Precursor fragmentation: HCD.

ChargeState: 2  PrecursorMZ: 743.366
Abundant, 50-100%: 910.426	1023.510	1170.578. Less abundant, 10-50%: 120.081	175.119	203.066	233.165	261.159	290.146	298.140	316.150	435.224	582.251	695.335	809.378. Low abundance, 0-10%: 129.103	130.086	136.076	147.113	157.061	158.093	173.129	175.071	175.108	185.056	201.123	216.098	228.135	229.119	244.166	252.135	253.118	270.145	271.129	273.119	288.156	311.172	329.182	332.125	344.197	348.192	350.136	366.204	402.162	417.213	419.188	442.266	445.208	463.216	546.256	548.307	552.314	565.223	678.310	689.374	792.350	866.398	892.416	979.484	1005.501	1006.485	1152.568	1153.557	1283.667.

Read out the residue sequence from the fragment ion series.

The 2+ precursor ion, m/z 743.366, has neutral mass 1484.717 Da.

y series, C-terminal residue first, counted from water plus a proton (19.018):
y1 175.119: +156.101 = R
y2 290.146: +115.027 = D
y3 419.188: +129.042 = E
y4 582.251: +163.063 = Y
y5 695.335: +113.084 = L/I
y6 809.378: +114.043 = N
y7 910.426: +101.048 = T
y8 1023.510: +113.084 = L/I
y9 1170.578: +147.068 = F
y10 1283.667: +113.089 = L/I
Spacing between the final y ion and MH+: 202.06 = a gap (could be A + M, or D + S, in either order)

Stepping through the b ions from the N-terminus, beginning from a proton (1.007):
b2 203.066: +202.059 = a gap (could be A + M, or D + S, in either order)
b3 316.150: +113.084 = L/I
b4 463.216: +147.066 = F

These steps get as far as (202.059 Da)LFLTNLYEDR, leaving the gaps open. I and L are not distinguished.

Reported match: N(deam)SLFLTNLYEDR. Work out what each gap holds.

Gap 202.059 -> N(deam)S (202.059)
The whole peptide comes to 1484.715 Da, against 1484.717 measured.

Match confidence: confident
Interpreted peaks:
  175.119 y1 +R
  290.146 y2 +D
  419.188 y3 +E
  582.251 y4 +Y
  695.335 y5 +L
  809.378 y6 +N
  910.426 y7 +T
  1023.510 y8 +L
  1170.578 y9 +F
  1283.667 y10 +L
  203.066 b2 +N(deam)S
  316.150 b3 +L
  463.216 b4 +F
  158.093 y1-NH3
  273.119 y2-NH3
  402.162 y3-NH3
  565.223 y4-NH3
  678.310 y5-NH3
  792.350 y6-NH3
  892.416 y7-H2O
  1005.501 y8-H2O
  1006.485 y8-NH3
  1152.568 y9-H2O
  1153.557 y9-NH3
  185.056 b2-H2O
  298.140 b3-H2O
  445.208 b4-H2O
  175.071 a2
  288.156 a3
  435.224 a4
  173.129 int SL-CO
  201.123 int SL
  216.098 int TN
  228.135 int NL
  233.165 int LF-CO
  261.159 int LF
  311.172 int LTN-H2O
  329.182 int LTN
  348.192 int SLF
  442.266 int LTNL
  120.081 immonium F
  136.076 immonium Y